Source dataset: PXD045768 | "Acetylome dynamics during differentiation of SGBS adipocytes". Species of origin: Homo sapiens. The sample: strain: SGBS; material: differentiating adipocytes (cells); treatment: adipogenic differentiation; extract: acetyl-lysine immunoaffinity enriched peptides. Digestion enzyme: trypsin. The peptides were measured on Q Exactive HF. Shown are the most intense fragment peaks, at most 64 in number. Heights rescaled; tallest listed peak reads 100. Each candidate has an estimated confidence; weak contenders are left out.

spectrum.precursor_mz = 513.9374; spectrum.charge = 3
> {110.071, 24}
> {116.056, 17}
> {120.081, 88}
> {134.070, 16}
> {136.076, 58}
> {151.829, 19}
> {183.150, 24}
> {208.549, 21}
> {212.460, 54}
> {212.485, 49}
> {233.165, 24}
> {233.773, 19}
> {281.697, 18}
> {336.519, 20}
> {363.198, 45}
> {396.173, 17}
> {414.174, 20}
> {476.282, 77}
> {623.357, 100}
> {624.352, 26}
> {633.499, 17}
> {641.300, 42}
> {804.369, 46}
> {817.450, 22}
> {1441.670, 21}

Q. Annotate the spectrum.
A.
y5 623.357
imm. F 120.081
y4 476.282
imm. Y 136.076
b7 804.369
y3 363.198
b6 641.300
imm. H 110.071
b3 414.174
b3-H2O 396.173

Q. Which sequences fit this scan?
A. HEFIGGYIFLSTR, probability 99%

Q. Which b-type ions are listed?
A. b3, b6 and b7.

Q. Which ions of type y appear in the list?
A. y3, y4 and y5.